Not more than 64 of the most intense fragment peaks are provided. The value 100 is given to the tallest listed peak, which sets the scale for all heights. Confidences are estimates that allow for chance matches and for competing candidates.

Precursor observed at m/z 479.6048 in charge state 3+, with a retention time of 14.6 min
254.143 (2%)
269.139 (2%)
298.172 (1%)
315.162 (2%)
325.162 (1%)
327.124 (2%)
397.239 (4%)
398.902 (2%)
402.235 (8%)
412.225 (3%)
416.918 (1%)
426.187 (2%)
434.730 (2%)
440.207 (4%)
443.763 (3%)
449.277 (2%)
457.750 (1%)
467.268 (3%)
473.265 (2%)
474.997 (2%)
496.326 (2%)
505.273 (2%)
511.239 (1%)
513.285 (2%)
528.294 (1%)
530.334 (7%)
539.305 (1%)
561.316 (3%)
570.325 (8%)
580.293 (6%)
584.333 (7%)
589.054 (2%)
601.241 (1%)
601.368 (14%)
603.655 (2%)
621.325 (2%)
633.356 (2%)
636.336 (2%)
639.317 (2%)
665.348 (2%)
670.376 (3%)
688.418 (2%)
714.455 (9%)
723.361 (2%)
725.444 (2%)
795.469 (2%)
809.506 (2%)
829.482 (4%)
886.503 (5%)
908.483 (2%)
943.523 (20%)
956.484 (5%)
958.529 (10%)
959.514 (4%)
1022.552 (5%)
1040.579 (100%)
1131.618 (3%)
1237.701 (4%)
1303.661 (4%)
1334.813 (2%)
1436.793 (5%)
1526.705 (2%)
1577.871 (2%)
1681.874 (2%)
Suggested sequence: PTVVPGGDLAKVQR, very high, 99%
Formula: C63H109N19O19; Theoretical neutral mass: 1435.8147 Da; Error: -15.4 ppm; Intensity explained: 68%; Bonds covered: 10 of 13; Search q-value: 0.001; Neutral mass: 1435.793 Da; Order taken from the database: T2-V3, V12-R14
Identified fragments: int. VPG = 254.143; b3 = 298.172; int. PGGD = 327.124; b4 = 397.239; y3 = 402.235; int. PGGDL = 440.207; y8^2+ = 443.763; int. PGGDLA = 511.239; y4 = 530.334; y11-H2O^2+ = 561.316; y11^2+ = 570.325; y5-NH3 = 584.333; y5 = 601.368; y13^2+ = 670.376; y6 = 714.455; b8 = 723.361; y7 = 829.482; y8 = 886.503; y9 = 943.523; y10-H2O = 1022.552; y10 = 1040.579; precursor = 1436.793

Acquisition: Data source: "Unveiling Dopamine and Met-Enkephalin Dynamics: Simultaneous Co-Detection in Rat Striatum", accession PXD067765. The sample analysed here came from Rattus norvegicus. Recorded for this sample: material: striatal slice releasate; extract: C18 microbead capture. Digestion: none; peptides measured without protease treatment. The spectra were recorded on timsTOF Pro 2.